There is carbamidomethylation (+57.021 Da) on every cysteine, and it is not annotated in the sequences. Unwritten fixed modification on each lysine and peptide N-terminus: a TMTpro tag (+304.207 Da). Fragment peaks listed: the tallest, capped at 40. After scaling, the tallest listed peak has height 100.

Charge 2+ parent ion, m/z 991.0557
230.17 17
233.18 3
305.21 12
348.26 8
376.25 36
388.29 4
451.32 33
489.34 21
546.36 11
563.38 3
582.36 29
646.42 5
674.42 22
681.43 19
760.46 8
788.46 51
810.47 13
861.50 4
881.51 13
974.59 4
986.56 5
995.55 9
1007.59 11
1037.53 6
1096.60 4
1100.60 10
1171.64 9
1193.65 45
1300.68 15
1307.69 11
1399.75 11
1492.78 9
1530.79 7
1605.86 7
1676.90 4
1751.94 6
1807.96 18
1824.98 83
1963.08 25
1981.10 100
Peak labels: {"cleaved tag": 305.21, "a1+": 348.26, "b1+": 376.25, "y1+": 451.32, "b2+": 489.34, "b3+": 546.36, "y2+": 582.36, "a4+": 646.42, "b4+": 674.42, "y3+": 681.43, "a5+": 760.46, "b5+": 788.46, "y4+": 810.47, "y5+": 881.51, "b7+": 986.56, "y6+": 995.55, "y7+": 1096.60, "b8+": 1100.60, "b9+": 1171.64, "y8+": 1193.65, "b10+": 1300.68, "y9+": 1307.69, "b11+": 1399.75, "y11+": 1492.78, "b12+": 1530.79, "y12+": 1605.86, "parent+": 1981.10}
Top hit: ALGQNPTNAEVMK
Confidence: 0.99
Share of listed intensity explained: 74% | Backbone bonds with an ion: 12 of 12 | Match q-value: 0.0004 | Precursor neutral mass: 1980.097 Da

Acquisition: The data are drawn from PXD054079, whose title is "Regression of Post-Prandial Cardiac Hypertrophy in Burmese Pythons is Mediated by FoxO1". This one is from Python bivittatus. The sample: material: heart ventricle tissue; mixed: pooled feeding timepoints (TMT multiplex). Cleavage enzyme: trypsin. Mass spectrometer: Q Exactive HF-X. Charge deconvolution was applied to those fragments whose charge was readable.